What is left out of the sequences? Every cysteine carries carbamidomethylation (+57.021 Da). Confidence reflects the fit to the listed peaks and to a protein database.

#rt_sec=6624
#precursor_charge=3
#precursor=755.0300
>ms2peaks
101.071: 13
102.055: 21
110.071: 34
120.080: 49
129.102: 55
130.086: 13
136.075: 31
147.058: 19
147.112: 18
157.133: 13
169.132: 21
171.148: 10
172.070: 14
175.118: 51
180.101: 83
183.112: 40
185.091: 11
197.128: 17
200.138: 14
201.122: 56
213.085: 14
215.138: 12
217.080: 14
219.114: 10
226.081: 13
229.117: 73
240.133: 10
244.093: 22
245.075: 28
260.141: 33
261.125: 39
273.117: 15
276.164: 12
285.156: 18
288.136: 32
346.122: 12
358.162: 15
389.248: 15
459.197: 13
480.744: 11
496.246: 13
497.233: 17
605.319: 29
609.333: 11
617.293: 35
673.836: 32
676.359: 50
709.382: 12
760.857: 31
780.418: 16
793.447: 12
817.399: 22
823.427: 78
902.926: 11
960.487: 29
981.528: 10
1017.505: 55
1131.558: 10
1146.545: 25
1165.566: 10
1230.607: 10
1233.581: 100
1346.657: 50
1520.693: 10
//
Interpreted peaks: 1233.581 -> y11, 823.427 -> y7, 201.122 -> int. IS, 129.102 -> a1, 1017.505 -> y9, 175.118 -> y1, 676.359 -> y6, 1346.657 -> y12, 120.080 -> immonium F, 183.112 -> int. IS-H2O, 617.293 -> y11²⁺, 110.071 -> immonium H, 673.836 -> y12²⁺, 605.319 -> y5, 960.487 -> y8, 245.075 -> int. DE, 1146.545 -> y10, 102.055 -> immonium E, 285.156 -> int. GNL, 197.128 -> int. TI-H2O, 273.117 -> int. TGN, 389.248 -> y3, 217.080 -> int. SE, 172.070 -> int. GN, 215.138 -> int. TI, 346.122 -> int. DET, 480.744 -> y8²⁺
Likeliest peptide: (carb)-LDETGNLMISEGHFASETIR
Assignment confidence: secure
Modified residues: carbamylation on the N-terminus
Calculated mass: 2262.0587 Da
Precursor error: +4.2 ppm
Bonds covered: 10 of 19
Observed mass: 2262.068 Da

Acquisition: Organism of origin: Homo sapiens. Conditions of this sample: strain: HUVEC (primary human umbilical vein endothelial cells); material: endothelial cells; treatment: interleukin 1-beta; extract: nuclear protein fraction; method: label-free DDA, Q Exactive. Protease for the digest: trypsin. The data were collected using HCD fragmentation.